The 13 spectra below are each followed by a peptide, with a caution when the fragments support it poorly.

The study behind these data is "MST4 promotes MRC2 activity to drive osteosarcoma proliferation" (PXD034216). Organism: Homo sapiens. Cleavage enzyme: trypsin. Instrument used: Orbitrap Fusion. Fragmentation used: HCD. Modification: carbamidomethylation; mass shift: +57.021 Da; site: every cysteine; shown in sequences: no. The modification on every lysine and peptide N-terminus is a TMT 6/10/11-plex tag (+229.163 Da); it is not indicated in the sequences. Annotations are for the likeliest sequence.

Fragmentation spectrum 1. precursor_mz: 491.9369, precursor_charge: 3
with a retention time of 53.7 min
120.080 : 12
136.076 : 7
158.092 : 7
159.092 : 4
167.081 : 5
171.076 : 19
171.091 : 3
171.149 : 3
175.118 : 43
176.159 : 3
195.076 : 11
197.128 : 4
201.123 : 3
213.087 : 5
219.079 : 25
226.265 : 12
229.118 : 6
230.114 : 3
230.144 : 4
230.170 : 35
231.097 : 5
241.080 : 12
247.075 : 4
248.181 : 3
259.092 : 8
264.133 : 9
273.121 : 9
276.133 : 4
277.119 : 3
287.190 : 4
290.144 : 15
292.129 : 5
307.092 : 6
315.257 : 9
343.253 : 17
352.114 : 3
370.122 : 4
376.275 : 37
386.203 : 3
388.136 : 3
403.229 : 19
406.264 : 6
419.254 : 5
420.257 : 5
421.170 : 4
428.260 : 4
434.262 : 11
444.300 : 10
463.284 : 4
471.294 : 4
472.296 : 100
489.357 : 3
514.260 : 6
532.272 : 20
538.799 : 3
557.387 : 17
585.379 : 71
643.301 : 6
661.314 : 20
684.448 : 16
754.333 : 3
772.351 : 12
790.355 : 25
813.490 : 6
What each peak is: 158.09: y1-NH3; 175.12: y1; 201.12: internal VE-CO; 229.12: internal VE; 230.17: whole tag; 231.10: internal EE-CO; 241.08: internal EE-H2O; 259.09: internal EE; 273.12: y2-NH3; 290.14: y2; 315.26: a1; 343.25: b1; 370.12: internal EEE-H2O; 386.20: y3-NH3; 388.14: internal EEE; 403.23: y3; 444.30: a2; 472.30: b2; 514.26: y4-H2O; 532.27: y4; 557.39: a3; 585.38: b3; 643.30: y5-H2O; 661.31: y5; 684.45: b4; 772.35: y6-H2O; 790.36: y6; 813.49: b5
Call: IQ(deam)LVEEELDR
ID confidence: very high, 99%

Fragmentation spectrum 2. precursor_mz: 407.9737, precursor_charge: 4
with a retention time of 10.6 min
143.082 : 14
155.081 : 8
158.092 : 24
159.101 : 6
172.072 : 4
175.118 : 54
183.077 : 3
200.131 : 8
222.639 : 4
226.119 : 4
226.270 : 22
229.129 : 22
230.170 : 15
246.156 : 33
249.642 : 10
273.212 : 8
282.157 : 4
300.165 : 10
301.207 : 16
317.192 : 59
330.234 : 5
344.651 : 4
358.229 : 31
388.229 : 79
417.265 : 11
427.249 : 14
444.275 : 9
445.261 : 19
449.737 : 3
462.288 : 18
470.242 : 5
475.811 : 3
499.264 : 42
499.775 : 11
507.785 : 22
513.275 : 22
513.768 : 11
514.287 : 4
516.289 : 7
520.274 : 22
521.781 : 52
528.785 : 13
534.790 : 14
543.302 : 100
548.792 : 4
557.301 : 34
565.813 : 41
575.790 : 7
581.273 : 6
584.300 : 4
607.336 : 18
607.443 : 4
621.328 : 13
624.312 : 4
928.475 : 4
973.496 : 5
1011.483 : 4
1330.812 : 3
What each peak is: 143.08: internal AA; 158.09: y1-NH3; 159.10: y3++; 172.07: internal GGG; 175.12: y1; 229.13: y2-NH3; 230.17: whole tag; 246.16: y2; 273.21: a1; 300.17: y3-NH3; 301.21: b1; 317.19: y3; 330.23: a2; 358.23: b2; 388.23: y4; 417.27: a3; 427.25: b3-H2O; 445.26: b3; 499.26: y5-NH3; 516.29: y5; 520.27: y12-NH3++; 521.78: b10++; 528.79: y12++; 548.79: b11-NH3++; 557.30: b11++; 584.30: y13-NH3++; 621.33: b12++
Call: AGSQGGR(me2)GGGAQAAAR
ID confidence: moderate, 80%

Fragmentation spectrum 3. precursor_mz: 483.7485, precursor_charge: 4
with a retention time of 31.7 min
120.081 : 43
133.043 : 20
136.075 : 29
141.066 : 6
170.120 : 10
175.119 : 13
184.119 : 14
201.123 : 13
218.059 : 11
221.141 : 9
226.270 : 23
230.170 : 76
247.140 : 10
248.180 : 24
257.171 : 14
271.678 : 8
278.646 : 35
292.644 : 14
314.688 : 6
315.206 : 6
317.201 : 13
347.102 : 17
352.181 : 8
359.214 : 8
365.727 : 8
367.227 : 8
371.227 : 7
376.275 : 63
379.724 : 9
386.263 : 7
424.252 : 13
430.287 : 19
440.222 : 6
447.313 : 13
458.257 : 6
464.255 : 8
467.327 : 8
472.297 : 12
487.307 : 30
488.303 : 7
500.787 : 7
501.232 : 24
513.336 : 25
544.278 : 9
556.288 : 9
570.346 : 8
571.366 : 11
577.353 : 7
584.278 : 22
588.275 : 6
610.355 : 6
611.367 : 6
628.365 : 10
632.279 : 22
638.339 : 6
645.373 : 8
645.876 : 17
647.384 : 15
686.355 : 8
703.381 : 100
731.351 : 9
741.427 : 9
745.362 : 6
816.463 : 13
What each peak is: 120.08: immonium F; 133.04: immonium C(cam); 184.12: b1++; 230.17: whole tag; 257.17: y2++; 292.64: b3++; 314.69: y3++; 347.10: internal CGE; 367.23: b1; 371.23: y4++; 376.28: y1; 424.25: b2; 464.26: y6++; 513.34: y2; 544.28: y7++; 556.29: a3; 584.28: b3; 610.36: y3-H2O; 628.37: y3; 731.35: b4; 745.36: y10-H2O++
Call: HGCFICGELDHK picked at isotope +1
ID confidence: very high, 99%
Source protein: rRNA N(6)-adenosine-methyltransferase ZCCHC4 (ZCCHC4, Q9H5U6)
Species: Homo sapiens

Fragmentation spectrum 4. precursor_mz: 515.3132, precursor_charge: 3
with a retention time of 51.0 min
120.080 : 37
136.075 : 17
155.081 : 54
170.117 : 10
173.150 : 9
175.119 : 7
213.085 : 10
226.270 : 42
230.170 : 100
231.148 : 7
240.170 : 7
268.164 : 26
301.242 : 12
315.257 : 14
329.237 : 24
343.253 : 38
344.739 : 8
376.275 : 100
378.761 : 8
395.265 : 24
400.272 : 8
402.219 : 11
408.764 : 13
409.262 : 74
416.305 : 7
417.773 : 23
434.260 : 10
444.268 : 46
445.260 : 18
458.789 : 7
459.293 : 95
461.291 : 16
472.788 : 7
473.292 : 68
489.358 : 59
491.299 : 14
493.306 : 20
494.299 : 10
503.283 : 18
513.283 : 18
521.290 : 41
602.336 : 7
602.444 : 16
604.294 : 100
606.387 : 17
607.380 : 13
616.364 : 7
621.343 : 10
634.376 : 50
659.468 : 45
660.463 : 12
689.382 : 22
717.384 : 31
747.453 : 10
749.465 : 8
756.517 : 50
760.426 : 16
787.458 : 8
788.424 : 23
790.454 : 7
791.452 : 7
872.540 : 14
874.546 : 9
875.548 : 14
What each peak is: 230.17: whole tag; 268.16: internal PGL; 301.24: a1; 329.24: b1; 376.28: y1; 378.76: y5++; 444.27: b2; 489.36: y2; 602.44: y3; 604.29: b3; 659.47: y4; 689.38: a4; 717.38: b4; 756.52: y5; 760.43: a5; 788.42: b5
Call: VN(deam)CLAPGLIK
ID confidence: very high, 99%

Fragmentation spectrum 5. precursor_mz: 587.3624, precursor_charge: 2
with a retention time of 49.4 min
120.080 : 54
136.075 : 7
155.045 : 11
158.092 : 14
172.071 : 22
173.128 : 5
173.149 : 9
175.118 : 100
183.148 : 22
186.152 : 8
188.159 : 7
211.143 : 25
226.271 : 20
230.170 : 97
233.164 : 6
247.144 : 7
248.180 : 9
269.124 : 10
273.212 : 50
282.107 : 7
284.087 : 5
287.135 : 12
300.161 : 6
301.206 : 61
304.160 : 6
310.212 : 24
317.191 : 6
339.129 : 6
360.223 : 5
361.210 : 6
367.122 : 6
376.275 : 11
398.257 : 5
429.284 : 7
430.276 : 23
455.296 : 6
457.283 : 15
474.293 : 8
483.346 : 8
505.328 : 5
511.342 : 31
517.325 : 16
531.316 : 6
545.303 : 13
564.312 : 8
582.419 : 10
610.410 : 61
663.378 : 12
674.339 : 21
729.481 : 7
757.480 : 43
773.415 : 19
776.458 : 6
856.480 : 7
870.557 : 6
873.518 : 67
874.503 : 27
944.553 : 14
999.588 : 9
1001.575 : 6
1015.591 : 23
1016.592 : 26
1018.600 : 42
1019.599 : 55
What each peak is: 120.08: immonium F; 158.09: y1-NH3; 175.12: y1; 183.15: internal PI-CO; 211.14: internal PI; 230.17: whole tag; 247.14: internal VF; 273.21: a1; 287.14: y2-NH3; 301.21: b1; 304.16: y2; 310.21: internal PIV; 398.26: b2; 457.28: internal PIVF; 483.35: a3; 511.34: b3; 564.31: y4; 582.42: a4; 610.41: b4; 663.38: y5; 729.48: a5; 757.48: b5; 776.46: y6; 856.48: y7-NH3; 870.56: b6; 873.52: y7; 999.59: b7
Call: APIVFIER
ID confidence: very high, 99%
Source protein: Glutamine--tRNA ligase (QARS1, P47897)
Species: Homo sapiens

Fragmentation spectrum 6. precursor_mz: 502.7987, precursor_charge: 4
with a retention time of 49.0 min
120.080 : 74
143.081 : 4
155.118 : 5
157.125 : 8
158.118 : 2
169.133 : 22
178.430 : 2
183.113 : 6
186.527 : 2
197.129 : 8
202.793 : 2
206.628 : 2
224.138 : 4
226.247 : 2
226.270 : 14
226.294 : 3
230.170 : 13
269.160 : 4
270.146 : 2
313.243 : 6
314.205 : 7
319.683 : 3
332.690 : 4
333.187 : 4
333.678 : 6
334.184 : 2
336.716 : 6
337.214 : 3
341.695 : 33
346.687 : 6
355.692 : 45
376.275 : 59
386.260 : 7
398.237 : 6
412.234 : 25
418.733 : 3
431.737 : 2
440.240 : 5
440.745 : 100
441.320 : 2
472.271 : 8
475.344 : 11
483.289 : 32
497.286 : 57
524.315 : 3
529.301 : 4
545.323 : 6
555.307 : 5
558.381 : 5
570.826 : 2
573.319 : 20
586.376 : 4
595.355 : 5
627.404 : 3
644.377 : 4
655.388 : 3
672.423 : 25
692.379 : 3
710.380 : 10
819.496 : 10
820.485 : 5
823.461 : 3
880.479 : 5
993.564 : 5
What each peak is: 120.08: immonium F; 155.12: internal T(-h2o)V-CO; 169.13: internal PV-CO; 183.11: internal T(-h2o)V; 197.13: internal PV; 230.17: whole tag; 336.72: y4++; 346.69: b5-H2O++; 355.69: b5++; 376.28: y1; 412.23: b6++; 431.74: b7-H2O++; 440.75: b7++; 472.27: b3; 475.34: y2; 497.29: b8++; 545.32: a4; 555.31: b4-H2O; 558.38: y3; 573.32: b4; 672.42: y4; 710.38: b5; 819.50: y5; 823.46: b6; 880.48: b7; 993.56: b8
Call: GGQTHLGLPVFNT(-h2o)VK
ID confidence: high, 90%
Source protein: Succinate--CoA ligase [ADP/GDP-forming] subunit alpha, mitochondrial (SUCLG1, P53597)
Species: Homo sapiens

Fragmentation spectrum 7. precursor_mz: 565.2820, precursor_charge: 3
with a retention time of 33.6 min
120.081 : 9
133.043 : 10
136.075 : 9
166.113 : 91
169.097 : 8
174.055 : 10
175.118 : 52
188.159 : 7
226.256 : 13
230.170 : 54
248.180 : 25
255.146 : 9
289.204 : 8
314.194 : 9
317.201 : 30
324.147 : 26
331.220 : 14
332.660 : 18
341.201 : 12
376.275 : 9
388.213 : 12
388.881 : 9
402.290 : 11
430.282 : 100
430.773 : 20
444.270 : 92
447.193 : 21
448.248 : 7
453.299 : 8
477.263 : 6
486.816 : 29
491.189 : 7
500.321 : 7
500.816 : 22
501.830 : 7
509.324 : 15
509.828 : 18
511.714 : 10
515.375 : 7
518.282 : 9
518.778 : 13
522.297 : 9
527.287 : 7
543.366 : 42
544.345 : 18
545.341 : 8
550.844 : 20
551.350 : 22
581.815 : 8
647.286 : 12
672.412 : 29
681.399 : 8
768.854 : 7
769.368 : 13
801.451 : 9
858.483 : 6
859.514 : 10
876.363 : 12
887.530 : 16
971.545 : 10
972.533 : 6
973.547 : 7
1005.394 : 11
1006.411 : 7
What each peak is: 166.11: y2++; 175.12: y1; 230.17: whole tag; 289.20: a1; 314.19: y2-NH3; 317.20: b1; 324.15: y4-NH3++; 331.22: y2; 332.66: y4++; 402.29: a2; 430.28: b2; 447.19: y7++; 511.71: y8++; 515.38: a3; 543.37: b3; 647.29: y4-NH3; 672.41: b4; 801.45: b5; 858.48: b6; 876.36: y7-NH3; 1005.39: y8-NH3
Call: SLIEEGGDW(diox)DRR
ID confidence: high, 90%
Source protein: 26S proteasome non-ATPase regulatory subunit 6 (PSMD6, Q15008)
Species: Homo sapiens

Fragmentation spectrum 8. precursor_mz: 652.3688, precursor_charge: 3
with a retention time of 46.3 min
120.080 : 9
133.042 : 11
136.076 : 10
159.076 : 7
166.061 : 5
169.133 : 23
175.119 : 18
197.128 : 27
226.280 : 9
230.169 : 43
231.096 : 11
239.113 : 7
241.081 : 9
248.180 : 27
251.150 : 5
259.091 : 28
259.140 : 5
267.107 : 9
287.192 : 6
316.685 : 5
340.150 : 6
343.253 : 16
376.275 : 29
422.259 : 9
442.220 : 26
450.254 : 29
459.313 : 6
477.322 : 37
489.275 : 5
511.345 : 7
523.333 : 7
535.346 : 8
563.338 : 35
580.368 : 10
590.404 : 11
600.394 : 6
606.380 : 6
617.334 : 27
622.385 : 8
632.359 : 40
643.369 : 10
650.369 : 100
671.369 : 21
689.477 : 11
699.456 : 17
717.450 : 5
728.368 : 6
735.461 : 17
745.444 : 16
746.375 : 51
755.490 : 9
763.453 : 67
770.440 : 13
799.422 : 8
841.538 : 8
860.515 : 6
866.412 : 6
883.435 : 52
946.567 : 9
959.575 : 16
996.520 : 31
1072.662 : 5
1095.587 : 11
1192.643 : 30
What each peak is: 136.08: immonium Y; 169.13: internal PV-CO; 175.12: y1; 197.13: internal PV; 230.17: whole tag; 239.11: internal HE-CO; 251.15: internal IH; 259.14: y2-NH3; 267.11: internal HE; 287.19: b1; 422.26: a2; 442.22: y7++; 450.25: b2; 489.28: y4; 535.35: a3; 563.34: b3; 617.33: y5; 632.36: b4-H2O; 650.37: b4; 728.37: y6-H2O; 735.46: a5; 745.44: b5-H2O; 746.38: y6; 763.45: b5; 860.52: b6; 866.41: y7-NH3; 883.44: y7; 959.58: b7; 996.52: y8; 1072.66: b8; 1095.59: y9; 1192.64: y10
Call: GYISIPVIHEQNVTR
ID confidence: very high, 99%
Source protein: BAG family molecular chaperone regulator 3 (BAG3, O95817)
Species: Homo sapiens

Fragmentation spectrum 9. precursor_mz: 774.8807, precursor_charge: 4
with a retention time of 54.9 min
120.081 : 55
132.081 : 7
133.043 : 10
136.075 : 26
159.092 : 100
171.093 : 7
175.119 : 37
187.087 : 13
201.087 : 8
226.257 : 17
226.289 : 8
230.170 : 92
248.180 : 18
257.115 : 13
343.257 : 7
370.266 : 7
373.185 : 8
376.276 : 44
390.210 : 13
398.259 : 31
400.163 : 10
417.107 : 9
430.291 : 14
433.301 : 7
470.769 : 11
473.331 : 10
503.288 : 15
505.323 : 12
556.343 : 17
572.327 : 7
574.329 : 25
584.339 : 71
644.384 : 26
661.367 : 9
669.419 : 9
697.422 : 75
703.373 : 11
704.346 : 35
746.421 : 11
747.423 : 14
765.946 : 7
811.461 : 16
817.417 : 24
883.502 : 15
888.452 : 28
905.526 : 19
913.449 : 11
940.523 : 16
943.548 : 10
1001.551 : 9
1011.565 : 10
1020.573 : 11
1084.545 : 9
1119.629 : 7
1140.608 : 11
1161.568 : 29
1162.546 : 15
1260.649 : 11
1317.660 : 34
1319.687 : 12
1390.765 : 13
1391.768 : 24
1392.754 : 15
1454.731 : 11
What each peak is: 133.04: immonium C(cam); 159.09: immonium W; 175.12: y1; 201.09: internal AE; 230.17: whole tag; 370.27: a2; 373.19: y3-NH3; 390.21: y3; 398.26: b2; 503.29: y4; 556.34: a3; 574.33: y5; 584.34: b3; 697.42: b4; 703.37: y6; 817.42: y7; 883.50: b5; 888.45: y8; 940.52: b6; 1011.57: b7; 1140.61: b8; 1161.57: y10; 1260.65: y11; 1317.66: y12; 1454.73: y13
Call: PAWLWGAEMGANEHGVCIANEAINTR
ID confidence: very high, 99%
Source protein: Secernin-1 (SCRN1, Q12765)
Species: Homo sapiens

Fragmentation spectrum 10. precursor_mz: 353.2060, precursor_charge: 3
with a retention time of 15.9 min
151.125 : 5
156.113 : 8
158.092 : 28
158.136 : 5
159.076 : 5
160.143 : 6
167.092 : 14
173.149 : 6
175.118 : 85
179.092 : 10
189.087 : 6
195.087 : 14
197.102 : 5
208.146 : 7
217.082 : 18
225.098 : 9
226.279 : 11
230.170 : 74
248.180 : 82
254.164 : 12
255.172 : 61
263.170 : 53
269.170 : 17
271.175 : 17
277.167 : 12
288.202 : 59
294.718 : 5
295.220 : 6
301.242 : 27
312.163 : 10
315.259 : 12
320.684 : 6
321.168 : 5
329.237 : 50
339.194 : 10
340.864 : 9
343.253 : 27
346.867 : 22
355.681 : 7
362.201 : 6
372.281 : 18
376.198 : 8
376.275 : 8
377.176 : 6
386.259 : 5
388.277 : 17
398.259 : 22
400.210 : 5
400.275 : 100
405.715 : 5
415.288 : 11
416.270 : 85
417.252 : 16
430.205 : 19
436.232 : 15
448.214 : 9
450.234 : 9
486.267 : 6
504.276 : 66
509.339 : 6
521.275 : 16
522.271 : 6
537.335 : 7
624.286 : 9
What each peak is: 158.09: y1-NH3; 175.12: y1; 189.09: internal SE-CO; 197.10: internal SH-CO; 217.08: internal SE; 225.10: internal SH; 230.17: whole tag; 271.18: y2-NH3; 277.17: b3++; 288.20: y2; 301.24: a1; 312.16: y5-H2O++; 320.68: b4++; 321.17: y5++; 329.24: b1; 346.87: p-H2O+++; 355.68: y6-H2O++; 376.20: b5-H2O++; 388.28: a2; 398.26: b2-H2O; 416.27: b2; 486.27: y4-H2O; 504.28: y4
Call: VSHSELR picked at isotope +1
ID confidence: very high, 99%
Source protein: Phosphoserine phosphatase (PSPH, P78330)
Species: Homo sapiens

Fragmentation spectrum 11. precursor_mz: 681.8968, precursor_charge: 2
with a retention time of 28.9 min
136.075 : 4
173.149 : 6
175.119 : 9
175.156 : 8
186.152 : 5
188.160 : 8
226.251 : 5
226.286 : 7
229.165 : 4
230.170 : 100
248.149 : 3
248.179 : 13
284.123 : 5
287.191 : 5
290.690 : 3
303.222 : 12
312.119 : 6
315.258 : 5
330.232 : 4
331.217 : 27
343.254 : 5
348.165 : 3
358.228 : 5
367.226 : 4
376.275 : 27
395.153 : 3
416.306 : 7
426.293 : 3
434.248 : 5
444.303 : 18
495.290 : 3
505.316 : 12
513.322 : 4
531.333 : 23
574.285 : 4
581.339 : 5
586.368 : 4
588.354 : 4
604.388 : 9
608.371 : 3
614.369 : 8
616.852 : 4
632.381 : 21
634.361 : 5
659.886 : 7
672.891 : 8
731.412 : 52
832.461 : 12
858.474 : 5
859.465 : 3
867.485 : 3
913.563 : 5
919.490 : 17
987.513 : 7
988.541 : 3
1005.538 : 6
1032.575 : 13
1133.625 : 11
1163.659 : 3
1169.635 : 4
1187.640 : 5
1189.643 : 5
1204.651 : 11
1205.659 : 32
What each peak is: 230.17: whole tag; 303.22: a1; 331.22: b1; 376.28: y1; 416.31: a2; 426.29: b2-H2O; 444.30: b2; 505.32: y2; 513.32: b3-H2O; 531.33: b3; 604.39: a4; 614.37: b4-H2O; 632.38: b4; 634.36: y3; 672.89: p-H2O++; 731.41: y4; 832.46: y5; 858.47: b6; 919.49: y6; 987.51: b7; 1032.58: y7
Call: TLSTPEEK
ID confidence: very high, 99%

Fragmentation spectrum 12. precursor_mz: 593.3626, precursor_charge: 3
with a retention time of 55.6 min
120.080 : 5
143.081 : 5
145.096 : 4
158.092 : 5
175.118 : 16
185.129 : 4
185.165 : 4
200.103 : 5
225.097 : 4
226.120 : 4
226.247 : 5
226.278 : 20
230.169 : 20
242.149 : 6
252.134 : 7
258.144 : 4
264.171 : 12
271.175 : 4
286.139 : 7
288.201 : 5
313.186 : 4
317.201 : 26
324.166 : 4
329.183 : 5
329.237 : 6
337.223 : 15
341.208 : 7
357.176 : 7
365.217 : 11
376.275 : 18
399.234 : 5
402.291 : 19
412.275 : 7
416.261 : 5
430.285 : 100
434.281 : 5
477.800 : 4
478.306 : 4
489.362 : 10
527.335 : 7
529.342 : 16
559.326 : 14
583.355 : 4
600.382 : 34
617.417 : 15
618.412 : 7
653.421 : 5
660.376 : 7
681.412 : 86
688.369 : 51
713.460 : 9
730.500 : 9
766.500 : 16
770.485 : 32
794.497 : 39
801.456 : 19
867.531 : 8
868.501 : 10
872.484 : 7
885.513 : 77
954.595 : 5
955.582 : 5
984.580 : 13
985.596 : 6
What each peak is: 158.09: y1-NH3; 175.12: y1; 185.13: internal LA; 230.17: whole tag; 242.15: internal LQ; 252.13: internal PPG; 271.18: y2-NH3; 286.14: internal N(deam)GL; 288.20: y2; 313.19: internal ALQ; 317.20: b1; 357.18: internal N(deam)GLA; 365.22: internal IPPG; 399.23: y3-NH3; 402.29: a2; 412.28: b2-H2O; 416.26: y3; 430.29: b2; 527.34: b3; 529.34: y4; 583.36: y5-NH3; 600.38: y5; 681.41: b5; 713.46: y6; 766.50: a6; 770.49: y7; 794.50: b6; 885.51: y8; 984.58: y9
Call: SIPPGLVN(deam)GLALQLR
ID confidence: very high, 99%
Source protein: BH3-interacting domain death agonist (BID, P55957)
Species: Homo sapiens

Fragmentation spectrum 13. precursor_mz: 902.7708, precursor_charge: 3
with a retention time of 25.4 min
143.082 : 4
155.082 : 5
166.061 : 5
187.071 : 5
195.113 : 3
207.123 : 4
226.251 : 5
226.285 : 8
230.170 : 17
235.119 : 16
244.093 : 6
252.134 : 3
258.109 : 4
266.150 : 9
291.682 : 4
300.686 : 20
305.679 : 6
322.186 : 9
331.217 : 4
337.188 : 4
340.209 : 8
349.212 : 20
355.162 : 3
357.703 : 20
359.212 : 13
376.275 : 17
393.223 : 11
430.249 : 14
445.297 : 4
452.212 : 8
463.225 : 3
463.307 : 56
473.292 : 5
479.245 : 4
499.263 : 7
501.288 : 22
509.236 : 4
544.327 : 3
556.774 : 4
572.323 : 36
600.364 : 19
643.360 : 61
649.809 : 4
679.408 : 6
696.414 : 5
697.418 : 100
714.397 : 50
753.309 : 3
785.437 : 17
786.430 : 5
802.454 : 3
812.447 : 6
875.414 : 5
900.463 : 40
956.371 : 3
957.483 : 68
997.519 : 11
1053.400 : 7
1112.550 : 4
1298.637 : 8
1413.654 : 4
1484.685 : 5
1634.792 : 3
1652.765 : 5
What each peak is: 143.08: internal AA; 155.08: internal GP; 187.07: internal AD; 195.11: internal PP; 207.12: internal PH-CO; 230.17: whole tag; 235.12: internal PH; 244.09: internal QD; 252.13: internal GPP; 258.11: internal AAD; 266.15: internal PPA; 291.68: y3-H2O++; 300.69: y3++; 331.22: a1; 337.19: internal PPAA; 340.21: y4-H2O++; 349.21: y4++; 355.16: internal PAAD; 359.21: b1; 376.28: y1; 430.25: b2; 445.30: y2-H2O; 452.21: internal PPAAD; 463.31: y2; 473.29: a3; 499.26: y7++; 501.29: b3; 509.24: internal PPAADG; 544.33: a4; 556.77: y8++; 572.32: b4; 600.36: y3; 643.36: b5; 649.81: y10++; 679.41: y4-H2O; 697.42: y4; 714.40: b6; 785.44: b7; 812.45: y5; 875.41: y15++; 900.46: b8; 957.48: b9; 997.52: y7; 1112.55: y8; 1413.65: y11; 1484.69: y12; 1652.77: y14
Call: EAAAAAADGPPAADGEDGQDPHSK
ID confidence: very high, 99%
Source protein: Thioredoxin domain-containing protein 5 (TXNDC5, Q8NBS9)
Species: Homo sapiens